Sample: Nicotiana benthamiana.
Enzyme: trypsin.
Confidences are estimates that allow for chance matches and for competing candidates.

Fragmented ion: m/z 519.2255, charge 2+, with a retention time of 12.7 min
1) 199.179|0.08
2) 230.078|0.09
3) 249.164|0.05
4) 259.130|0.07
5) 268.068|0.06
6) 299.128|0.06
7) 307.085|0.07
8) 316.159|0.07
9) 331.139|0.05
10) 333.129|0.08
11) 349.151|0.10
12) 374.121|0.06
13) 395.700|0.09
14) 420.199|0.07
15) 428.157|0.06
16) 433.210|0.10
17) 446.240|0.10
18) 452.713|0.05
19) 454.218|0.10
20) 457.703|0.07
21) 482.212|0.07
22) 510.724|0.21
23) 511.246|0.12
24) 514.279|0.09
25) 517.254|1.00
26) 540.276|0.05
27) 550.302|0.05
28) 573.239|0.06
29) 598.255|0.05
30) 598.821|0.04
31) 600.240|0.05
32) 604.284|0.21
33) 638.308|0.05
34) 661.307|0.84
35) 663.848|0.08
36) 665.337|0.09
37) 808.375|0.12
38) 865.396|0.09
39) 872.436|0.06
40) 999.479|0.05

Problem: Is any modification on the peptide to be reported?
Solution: No, none.

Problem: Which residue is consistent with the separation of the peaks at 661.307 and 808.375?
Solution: Here the gap is 147.068, a match for phenylalanine (F) with its residue mass of 147.068.

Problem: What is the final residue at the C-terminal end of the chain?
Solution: The residue is arginine (R).

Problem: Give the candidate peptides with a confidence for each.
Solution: DGGFGSPGGMR, 99%

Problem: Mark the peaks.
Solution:
517.254	y(5)
661.307	y(7)
604.284	y(6)
808.375	y(8)
349.151	GFGS internal
230.078	b(3)
865.396	y(9)
420.199	y(4)
259.130	y(5)^2+
600.240	b(7)-H2O
452.713	y(10)-H2O^2+